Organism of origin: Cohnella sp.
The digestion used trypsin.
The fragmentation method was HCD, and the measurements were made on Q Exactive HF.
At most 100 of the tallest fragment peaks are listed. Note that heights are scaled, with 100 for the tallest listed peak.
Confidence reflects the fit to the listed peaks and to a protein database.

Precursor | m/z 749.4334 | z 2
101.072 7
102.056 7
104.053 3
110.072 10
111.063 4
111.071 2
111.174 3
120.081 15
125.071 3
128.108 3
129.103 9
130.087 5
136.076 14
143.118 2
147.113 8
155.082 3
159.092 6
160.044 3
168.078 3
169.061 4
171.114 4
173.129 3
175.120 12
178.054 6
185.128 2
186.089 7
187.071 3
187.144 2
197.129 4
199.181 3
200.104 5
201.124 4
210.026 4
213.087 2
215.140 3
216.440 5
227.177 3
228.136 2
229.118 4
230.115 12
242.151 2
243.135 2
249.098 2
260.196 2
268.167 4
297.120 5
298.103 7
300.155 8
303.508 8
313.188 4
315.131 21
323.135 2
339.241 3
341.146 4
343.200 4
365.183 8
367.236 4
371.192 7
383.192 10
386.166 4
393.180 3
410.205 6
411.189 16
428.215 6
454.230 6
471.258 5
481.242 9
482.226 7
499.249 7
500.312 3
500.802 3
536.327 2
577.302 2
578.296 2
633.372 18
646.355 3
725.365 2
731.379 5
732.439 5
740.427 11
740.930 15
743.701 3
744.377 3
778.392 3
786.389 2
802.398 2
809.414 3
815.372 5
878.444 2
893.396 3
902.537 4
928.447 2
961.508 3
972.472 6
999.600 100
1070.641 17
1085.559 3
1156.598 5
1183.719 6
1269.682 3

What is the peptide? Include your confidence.
QGELAPGLVPVVYR (confidence 0.90)

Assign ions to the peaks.
a1 (101.072), immonium E (102.056), immonium Y (136.076), internal GL-CO (143.118), internal PG (155.082), b2-H2O (168.078), b2-NH3 (169.061), internal GL (171.114), y1 (175.120), internal LA (185.128), b2 (186.089), internal GE (187.071), internal VP (197.129), internal EL-CO (215.140), internal EL (243.135), internal PGL (268.167), b3-H2O (297.120), b3-NH3 (298.103), internal GEL (300.155), b3 (315.131), internal PGLV (367.236), internal GELA (371.192), b4-H2O (410.205), b4-NH3 (411.189), b4 (428.215), a5 (471.258), b5-H2O (481.242), b5-NH3 (482.226), b5 (499.249), y9++ (500.312), y4 (536.327), b6-H2O (578.296), y5 (633.372), y6 (732.439), precursor-H2O++ (740.427), precursor-H2O++ isotope (740.930), y8 (902.537), y9 (999.600), y10 (1070.641), y11 (1183.719)

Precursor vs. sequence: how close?
By calculation the m/z is 749.4248, which means an error of +11.4 ppm.